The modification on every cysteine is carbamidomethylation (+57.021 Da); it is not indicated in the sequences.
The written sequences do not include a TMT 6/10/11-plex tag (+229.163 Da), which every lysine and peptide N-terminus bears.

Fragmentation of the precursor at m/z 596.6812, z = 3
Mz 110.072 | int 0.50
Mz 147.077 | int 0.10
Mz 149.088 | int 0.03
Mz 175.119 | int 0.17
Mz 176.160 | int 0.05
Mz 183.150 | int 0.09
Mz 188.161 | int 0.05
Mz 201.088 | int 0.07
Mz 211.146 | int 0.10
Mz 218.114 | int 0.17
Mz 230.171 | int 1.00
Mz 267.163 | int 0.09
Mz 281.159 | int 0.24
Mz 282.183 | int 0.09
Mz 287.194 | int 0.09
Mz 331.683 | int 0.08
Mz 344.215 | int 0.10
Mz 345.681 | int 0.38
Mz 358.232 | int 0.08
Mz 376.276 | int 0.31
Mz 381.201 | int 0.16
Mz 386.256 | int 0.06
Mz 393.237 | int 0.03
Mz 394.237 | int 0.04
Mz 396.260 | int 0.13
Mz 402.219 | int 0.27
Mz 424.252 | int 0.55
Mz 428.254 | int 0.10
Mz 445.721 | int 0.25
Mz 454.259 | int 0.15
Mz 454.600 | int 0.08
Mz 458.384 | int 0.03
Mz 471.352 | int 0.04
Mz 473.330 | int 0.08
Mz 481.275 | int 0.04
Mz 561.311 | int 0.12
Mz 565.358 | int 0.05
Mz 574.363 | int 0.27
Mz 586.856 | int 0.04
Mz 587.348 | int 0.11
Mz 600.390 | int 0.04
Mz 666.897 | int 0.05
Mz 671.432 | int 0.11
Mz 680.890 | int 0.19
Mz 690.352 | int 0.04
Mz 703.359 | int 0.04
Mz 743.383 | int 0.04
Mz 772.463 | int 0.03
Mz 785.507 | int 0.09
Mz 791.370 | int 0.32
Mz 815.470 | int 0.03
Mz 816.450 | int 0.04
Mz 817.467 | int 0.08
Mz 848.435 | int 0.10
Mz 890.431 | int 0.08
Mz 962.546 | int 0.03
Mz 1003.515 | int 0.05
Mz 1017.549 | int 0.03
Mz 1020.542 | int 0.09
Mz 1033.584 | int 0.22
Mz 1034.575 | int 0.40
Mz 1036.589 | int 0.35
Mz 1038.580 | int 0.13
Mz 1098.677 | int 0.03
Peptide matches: {"GHHEAEIKPLAQ": 0.55, "GHHEAELKPLAQ": 0.40}
Observed mass: 1787.022 Da
Matched peaks, assuming the first: 110.072 H immonium | 147.077 y1 | 201.088 y2-NH3 | 218.114 y2 | 230.171 intact tag | 281.159 b3²⁺ | 282.183 int. PLA | 287.194 b1 | 345.681 b4²⁺ | 381.201 b5²⁺ | 396.260 a2 | 424.252 b2 | 428.254 y4 | 445.721 b6²⁺ | 561.311 b3 | 600.390 int. EIK | 671.432 int. AEIK | 680.890 b8²⁺ | 690.352 b4 | 743.383 b5-H2O | 785.507 y5 | 890.431 b6 | 1003.515 b7 | 1098.677 y8

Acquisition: The sample under study is from Homo sapiens. Experimental condition: run type: fraction series; material: synovial tissue; mixed groups: rheumatoid arthritis pools and osteoarthritis pools; extract: high pH reversed-phase peptide fraction. Protease for the digest: trypsin. Mass spectrometer: Q Exactive. Fragmentation method: HCD.